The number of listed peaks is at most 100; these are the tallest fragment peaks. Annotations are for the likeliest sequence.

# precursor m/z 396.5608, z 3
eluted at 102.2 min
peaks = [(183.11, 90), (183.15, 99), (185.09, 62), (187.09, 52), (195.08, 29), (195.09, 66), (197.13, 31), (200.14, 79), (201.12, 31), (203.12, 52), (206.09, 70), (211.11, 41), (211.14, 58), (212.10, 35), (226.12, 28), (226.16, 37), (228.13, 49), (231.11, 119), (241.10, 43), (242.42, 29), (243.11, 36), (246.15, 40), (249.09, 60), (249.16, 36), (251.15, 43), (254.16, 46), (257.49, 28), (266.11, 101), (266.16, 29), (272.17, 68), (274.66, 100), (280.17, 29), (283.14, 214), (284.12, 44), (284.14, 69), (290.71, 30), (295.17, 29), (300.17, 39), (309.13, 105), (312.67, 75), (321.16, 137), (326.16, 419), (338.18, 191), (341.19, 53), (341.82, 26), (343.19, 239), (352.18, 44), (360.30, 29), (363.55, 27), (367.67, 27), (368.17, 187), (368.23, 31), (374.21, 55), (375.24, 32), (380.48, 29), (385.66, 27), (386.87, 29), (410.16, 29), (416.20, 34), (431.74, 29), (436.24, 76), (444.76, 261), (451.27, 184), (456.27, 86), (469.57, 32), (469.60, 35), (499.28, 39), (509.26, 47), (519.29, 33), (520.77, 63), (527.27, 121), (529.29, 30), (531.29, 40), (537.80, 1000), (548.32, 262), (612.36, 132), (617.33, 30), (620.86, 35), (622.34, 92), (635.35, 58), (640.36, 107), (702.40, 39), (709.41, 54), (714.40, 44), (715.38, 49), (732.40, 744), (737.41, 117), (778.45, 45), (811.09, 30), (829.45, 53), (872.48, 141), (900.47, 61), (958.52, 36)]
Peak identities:
y2 +YR 338.18
y3 +L 451.27
y4 +P 548.32
y4²⁺ 274.66
y5 +S 635.35
y6 +P 732.40
y7²⁺ +R 444.76
y8²⁺ +W 537.80
b2 +LW 300.17
b3 +R 456.27
b5 +PS 640.36
b6 +P 737.41
y2-NH3 321.16
y4-NH3 531.29
y6-H2O 714.40
y6-NH3 715.38
y7-NH3²⁺ 436.24
y8-NH3²⁺ 529.29
b5-H2O 622.34
a2 272.17
a5 612.36
a6 709.41
internal-PL-CO 183.15
internal-PS 185.09
internal-PL 211.14
internal-RP 254.16
internal-RPS 341.19
internal-WR 343.19
internal-PLY 374.21
internal-WRPS 527.27
Putative IDs:
- LWRPSPLYR | 99%
Elemental formula: C57H86N16O12 | Calculated monoisotopic mass: 1186.6611 Da | Error: -0.5 ppm | Intensity explained: 56% | Bonds covered: 7 of 8 | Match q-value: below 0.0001 | From protein: Tryptophan synthase beta chain (trpB-2, Q8KFX8) | Position in protein: 77-85 | Organism: Chlorobaculum tepidum | Order not shown by the fragments: Y8-R9

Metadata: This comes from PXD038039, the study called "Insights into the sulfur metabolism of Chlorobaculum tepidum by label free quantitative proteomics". Species sampled: Chlorobaculum tepidum TLS. Digest: trypsin. Fragmentation was done with HCD.